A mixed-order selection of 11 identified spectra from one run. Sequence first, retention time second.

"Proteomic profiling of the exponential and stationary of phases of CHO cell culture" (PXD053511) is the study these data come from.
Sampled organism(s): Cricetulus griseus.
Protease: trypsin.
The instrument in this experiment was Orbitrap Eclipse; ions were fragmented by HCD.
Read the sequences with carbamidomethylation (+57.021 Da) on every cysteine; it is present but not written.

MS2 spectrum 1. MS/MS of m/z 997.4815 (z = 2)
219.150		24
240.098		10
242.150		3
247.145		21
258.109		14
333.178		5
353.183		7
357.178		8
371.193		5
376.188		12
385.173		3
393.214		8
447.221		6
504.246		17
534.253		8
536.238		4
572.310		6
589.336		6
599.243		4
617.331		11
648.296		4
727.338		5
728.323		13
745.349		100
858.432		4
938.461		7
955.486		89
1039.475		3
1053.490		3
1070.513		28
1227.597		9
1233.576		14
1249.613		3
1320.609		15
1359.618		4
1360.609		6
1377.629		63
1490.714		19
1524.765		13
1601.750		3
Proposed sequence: FVEQLGSYDPLPNSNGEK - 0.99
Assignments: a2 = 219.150 | EQ-H2O internal = 240.098 | QL internal = 242.150 | b2 = 247.145 | EQ internal = 258.109 | y3 = 333.178 | EQL-H2O internal = 353.183 | VEQ internal = 357.178 | EQL internal = 371.193 | b3 = 376.188 | y4 = 447.221 | b4 = 504.246 | y5 = 534.253 | a5 = 589.336 | PNSNGE internal = 599.243 | b5 = 617.331 | y6 = 648.296 | y7-H2O = 727.338 | y7-NH3 = 728.323 | y7 = 745.349 | y8 = 858.432 | y9-NH3 = 938.461 | y9 = 955.486 | b9 = 1039.475 | y10-NH3 = 1053.490 | y10 = 1070.513 | y11 = 1233.576 | b11 = 1249.613 | y12 = 1320.609 | y13-H2O = 1359.618 | y13-NH3 = 1360.609 | y13 = 1377.629 | y14 = 1490.714 | y15-NH3 = 1601.750
Elution time: 70.8 minutes

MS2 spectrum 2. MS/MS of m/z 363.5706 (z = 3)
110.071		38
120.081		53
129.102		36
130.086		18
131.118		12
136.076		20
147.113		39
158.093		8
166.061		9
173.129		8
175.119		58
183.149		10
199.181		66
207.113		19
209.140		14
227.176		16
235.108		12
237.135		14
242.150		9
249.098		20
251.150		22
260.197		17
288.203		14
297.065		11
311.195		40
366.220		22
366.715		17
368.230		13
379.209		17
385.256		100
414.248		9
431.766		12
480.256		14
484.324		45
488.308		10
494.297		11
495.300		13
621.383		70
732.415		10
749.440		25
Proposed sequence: LLLQHVPLR - 0.99
Assignments: imm(H) = 110.071 | y1-NH3 = 158.093 | y1 = 175.119 | a2 = 199.181 | HV-CO internal = 209.140 | b2 = 227.176 | HV internal = 237.135 | LQ internal = 242.150 | y2 = 288.203 | y5^2 = 311.195 | y6-NH3^2 = 366.715 | y3-NH3 = 368.230 | LQH internal = 379.209 | y3 = 385.256 | y7^2 = 431.766 | y4 = 484.324 | y8^2 = 488.308 | y5 = 621.383 | y6-NH3 = 732.415 | y6 = 749.440
Elution time: 49.6 minutes

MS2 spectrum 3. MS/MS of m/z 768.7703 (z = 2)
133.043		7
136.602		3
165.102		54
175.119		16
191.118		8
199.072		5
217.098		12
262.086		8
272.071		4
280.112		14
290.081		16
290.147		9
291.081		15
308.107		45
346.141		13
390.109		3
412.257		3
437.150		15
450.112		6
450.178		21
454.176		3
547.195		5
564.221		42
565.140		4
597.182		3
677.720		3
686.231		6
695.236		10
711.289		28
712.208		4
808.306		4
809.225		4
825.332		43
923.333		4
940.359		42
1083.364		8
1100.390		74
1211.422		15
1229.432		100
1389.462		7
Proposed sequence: FCECDNFNCDR - 0.99
Assignments: imm(C(cam)) = 133.043 | y1 = 175.119 | CE-CO internal = 262.086 | CE-H2O internal = 272.071 | a2 = 280.112 | CE internal = 290.081 | y2 = 290.147 | b2 = 308.107 | CDN internal = 390.109 | b3 = 437.150 | CEC internal = 450.112 | y3 = 450.178 | y4-NH3 = 547.195 | y4 = 564.221 | CECD internal = 565.140 | b4 = 597.182 | y10-H2O^2 = 686.231 | y10^2 = 695.236 | y5 = 711.289 | b5 = 712.208 | y6-NH3 = 808.306 | b6-NH3 = 809.225 | y6 = 825.332 | y7-NH3 = 923.333 | y7 = 940.359 | y8-NH3 = 1083.364 | y8 = 1100.390 | y9-H2O = 1211.422 | y9 = 1229.432 | y10 = 1389.462
Elution time: 37.6 minutes

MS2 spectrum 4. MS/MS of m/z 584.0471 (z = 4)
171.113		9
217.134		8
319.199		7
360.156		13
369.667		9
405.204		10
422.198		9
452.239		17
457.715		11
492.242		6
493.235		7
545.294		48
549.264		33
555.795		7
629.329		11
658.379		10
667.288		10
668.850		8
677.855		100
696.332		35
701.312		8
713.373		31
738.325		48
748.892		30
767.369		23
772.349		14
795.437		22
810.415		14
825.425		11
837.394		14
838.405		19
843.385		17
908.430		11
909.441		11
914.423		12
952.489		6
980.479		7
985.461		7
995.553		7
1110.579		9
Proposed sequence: YKGGTCAVAAPFDTVHIPEATK - 0.99
Assignments: AV internal = 171.113 | y3 = 319.199 | PFD internal = 360.156 | b7^2 = 369.667 | y12^3 = 452.239 | y5 = 545.294 | y10^2 = 555.795 | y11^2 = 629.329 | y6 = 658.379 | b6 = 667.288 | y12-H2O^2 = 668.850 | y12^2 = 677.855 | y13^2 = 713.373 | b7 = 738.325 | y14^2 = 748.892 | y7 = 795.437 | y16-NH3^2 = 825.425 | b8 = 837.394 | b16^2 = 838.405 | b9 = 908.430 | y9 = 995.553 | y10 = 1110.579
Another precursor seems to contribute: AAAGETEAAAAAAFGDTTR (3+, m/z 584.61): y4 = 492.242 | y5 = 549.264 | y6 = 696.332 | b8 = 701.312 | y7 = 767.369 | b9 = 772.349 | b10 = 843.385 | y9 = 909.441 | b11 = 914.423 | y10 = 980.479 | b12 = 985.461
Elution time: 57.7 minutes

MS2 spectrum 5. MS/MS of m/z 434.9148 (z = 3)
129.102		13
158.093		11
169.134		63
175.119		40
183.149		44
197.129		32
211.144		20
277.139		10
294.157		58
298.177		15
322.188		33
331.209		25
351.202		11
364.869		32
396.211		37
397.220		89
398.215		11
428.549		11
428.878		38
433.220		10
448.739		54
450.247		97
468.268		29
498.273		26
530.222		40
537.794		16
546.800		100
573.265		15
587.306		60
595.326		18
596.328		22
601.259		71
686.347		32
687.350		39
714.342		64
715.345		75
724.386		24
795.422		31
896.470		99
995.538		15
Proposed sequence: LPPVTAQQHGVR - 0.99
Assignments: y1-NH3 = 158.093 | y1 = 175.119 | a2 = 183.149 | b2 = 211.144 | HGV internal = 294.157 | PVT internal = 298.177 | y3 = 331.209 | y10^3 = 364.869 | y11^3 = 397.220 | y7^2 = 398.215 | y8^2 = 448.739 | y4 = 468.268 | y9^2 = 498.273 | y10-H2O^2 = 537.794 | y10^2 = 546.800 | y11^2 = 595.326 | y5 = 596.328 | y6 = 724.386 | y7 = 795.422 | y8 = 896.470 | y9 = 995.538
Elution time: 24.3 minutes

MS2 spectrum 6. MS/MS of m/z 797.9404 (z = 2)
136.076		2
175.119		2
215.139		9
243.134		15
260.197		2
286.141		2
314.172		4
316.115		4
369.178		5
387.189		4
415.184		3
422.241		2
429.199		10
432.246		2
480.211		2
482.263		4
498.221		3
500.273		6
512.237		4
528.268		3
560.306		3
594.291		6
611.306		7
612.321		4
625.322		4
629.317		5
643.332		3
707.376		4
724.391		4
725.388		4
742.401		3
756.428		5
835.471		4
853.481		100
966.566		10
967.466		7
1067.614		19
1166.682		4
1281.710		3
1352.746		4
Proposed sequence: LEADVTLPPVQGDLK - 0.99
Assignments: a2 = 215.139 | b2 = 243.134 | y2 = 260.197 | ADV internal = 286.141 | b3 = 314.172 | EAD internal = 316.115 | ADVT internal = 387.189 | EADV internal = 415.184 | PPVQ internal = 422.241 | b4 = 429.199 | y4 = 432.246 | a5 = 500.273 | b5 = 528.268 | y5 = 560.306 | PPVQGD internal = 594.291 | b6-H2O = 611.306 | b6 = 629.317 | b7-H2O = 724.391 | b7 = 742.401 | y7 = 756.428 | y8-H2O = 835.471 | y8 = 853.481 | y9 = 966.566 | y10 = 1067.614 | y11 = 1166.682 | y12 = 1281.710 | y13 = 1352.746
Elution time: 72.4 minutes

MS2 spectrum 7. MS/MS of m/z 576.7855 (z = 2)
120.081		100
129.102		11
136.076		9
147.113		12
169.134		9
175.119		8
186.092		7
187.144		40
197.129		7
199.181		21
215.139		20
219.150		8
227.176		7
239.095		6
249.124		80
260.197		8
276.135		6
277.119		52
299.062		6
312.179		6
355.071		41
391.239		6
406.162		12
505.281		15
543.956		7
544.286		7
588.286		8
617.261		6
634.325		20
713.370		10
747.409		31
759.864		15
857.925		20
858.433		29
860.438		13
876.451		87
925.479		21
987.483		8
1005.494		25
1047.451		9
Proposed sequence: FEELENMLK - 0.99
Assignments: imm(F) = 120.081 | y1-H2O = 129.102 | y1 = 147.113 | a2 = 249.124 | y2 = 260.197 | b2 = 277.119 | y3 = 391.239 | b3 = 406.162 | y4 = 505.281 | y5 = 634.325 | y6 = 747.409 | y7-H2O = 858.433 | y7 = 876.451 | y8-H2O = 987.483 | y8 = 1005.494
Elution time: 69.0 minutes

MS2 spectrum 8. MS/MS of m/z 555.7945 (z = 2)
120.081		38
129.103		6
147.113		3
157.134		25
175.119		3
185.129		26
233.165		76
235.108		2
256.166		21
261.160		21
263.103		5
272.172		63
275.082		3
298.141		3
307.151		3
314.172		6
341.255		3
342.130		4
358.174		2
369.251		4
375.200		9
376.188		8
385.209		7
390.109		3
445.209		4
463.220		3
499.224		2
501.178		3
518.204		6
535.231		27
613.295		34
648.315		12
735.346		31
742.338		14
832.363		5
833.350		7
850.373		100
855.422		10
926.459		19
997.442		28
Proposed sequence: AIALEPEDPR - 0.99
Assignments: a2 = 157.134 | y1 = 175.119 | b2 = 185.129 | b3 = 256.166 | y2 = 272.172 | y5^2 = 307.151 | ALE internal = 314.172 | a4 = 341.255 | PED internal = 342.130 | b4 = 369.251 | y5 = 613.295 | y6 = 742.338 | y7 = 855.422 | y8 = 926.459
Another precursor seems to contribute: LFDSICNNK (2+, m/z 555.77): y1 = 147.113 | b2 = 261.160 | y3 = 375.200 | b3 = 376.188 | b4 = 463.220 | y4 = 535.231 | y5 = 648.315 | y6 = 735.346 | b7 = 850.373 | y8 = 997.442
Elution time: 44.8 minutes

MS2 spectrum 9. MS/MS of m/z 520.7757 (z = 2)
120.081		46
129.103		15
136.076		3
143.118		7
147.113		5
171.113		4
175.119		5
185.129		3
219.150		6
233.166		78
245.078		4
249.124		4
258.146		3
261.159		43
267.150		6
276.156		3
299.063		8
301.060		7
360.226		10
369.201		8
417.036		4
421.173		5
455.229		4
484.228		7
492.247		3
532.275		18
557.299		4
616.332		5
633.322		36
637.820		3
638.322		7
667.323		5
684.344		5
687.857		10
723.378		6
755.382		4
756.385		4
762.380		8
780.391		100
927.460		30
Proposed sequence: IFFTGDVNK - 0.99
Assignments: imm(F) = 120.081 | y1-H2O = 129.103 | y1 = 147.113 | a2 = 233.166 | FT internal = 249.124 | b2 = 261.159 | y3 = 360.226 | FTGD internal = 421.173 | y8-H2O^2 = 455.229 | y5 = 532.275 | y6 = 633.322 | b7-H2O = 762.380 | b7 = 780.391 | y8 = 927.460
Elution time: 54.0 minutes

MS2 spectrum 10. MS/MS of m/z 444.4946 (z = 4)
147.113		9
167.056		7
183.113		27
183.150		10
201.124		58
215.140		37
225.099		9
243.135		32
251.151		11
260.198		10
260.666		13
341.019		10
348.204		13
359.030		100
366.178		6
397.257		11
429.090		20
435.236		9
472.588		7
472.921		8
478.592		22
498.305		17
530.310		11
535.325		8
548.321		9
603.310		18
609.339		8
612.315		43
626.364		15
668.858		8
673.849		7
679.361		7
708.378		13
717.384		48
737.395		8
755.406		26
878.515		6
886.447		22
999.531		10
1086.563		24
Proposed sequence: IEVPLHSLMEQTHLK - 0.99
Assignments: y1 = 147.113 | SL-H2O internal = 183.113 | SL internal = 201.124 | a2 = 215.140 | HS internal = 225.099 | b2 = 243.135 | LH internal = 251.151 | y2 = 260.198 | PLH internal = 348.204 | y3 = 397.257 | PLHS internal = 435.236 | y12^3 = 478.592 | y4 = 498.305 | PLHSL internal = 548.321 | y10-H2O^2 = 603.310 | y5-NH3 = 609.339 | y10^2 = 612.315 | y5 = 626.364 | y11^2 = 668.858 | PLHSLM internal = 679.361 | y12-H2O^2 = 708.378 | y12^2 = 717.384 | y6-H2O = 737.395 | y6 = 755.406 | y7 = 886.447 | y8 = 999.531 | y9 = 1086.563
Elution time: 64.4 minutes

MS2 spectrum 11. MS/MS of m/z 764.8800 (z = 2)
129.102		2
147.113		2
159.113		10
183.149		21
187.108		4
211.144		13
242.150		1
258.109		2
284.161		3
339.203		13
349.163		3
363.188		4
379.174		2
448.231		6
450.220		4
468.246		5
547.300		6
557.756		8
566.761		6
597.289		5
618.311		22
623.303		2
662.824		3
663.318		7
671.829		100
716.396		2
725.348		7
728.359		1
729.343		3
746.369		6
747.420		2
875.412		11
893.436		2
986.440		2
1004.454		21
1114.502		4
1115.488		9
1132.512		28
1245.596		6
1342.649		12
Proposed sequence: SVPIQEEQPASSEK - 0.99
Assignments: y1-H2O = 129.102 | y1 = 147.113 | a2 = 159.113 | PI-CO internal = 183.149 | b2 = 187.108 | PI internal = 211.144 | IQ internal = 242.150 | QE internal = 258.109 | b3 = 284.161 | PIQ internal = 339.203 | y3 = 363.188 | y4 = 450.220 | PIQE internal = 468.246 | y10-H2O^2 = 557.756 | y10^2 = 566.761 | PIQEE internal = 597.289 | y6 = 618.311 | y11^2 = 623.303 | y12-H2O^2 = 662.824 | y12-NH3^2 = 663.318 | y12^2 = 671.829 | PIQEEQ internal = 725.348 | y7-H2O = 728.359 | y7-NH3 = 729.343 | y7 = 746.369 | y8 = 875.412 | b8-H2O = 893.436 | y9-H2O = 986.440 | y9 = 1004.454 | y10-H2O = 1114.502 | y10-NH3 = 1115.488 | y10 = 1132.512 | y11 = 1245.596 | y12 = 1342.649
Elution time: 29.8 minutes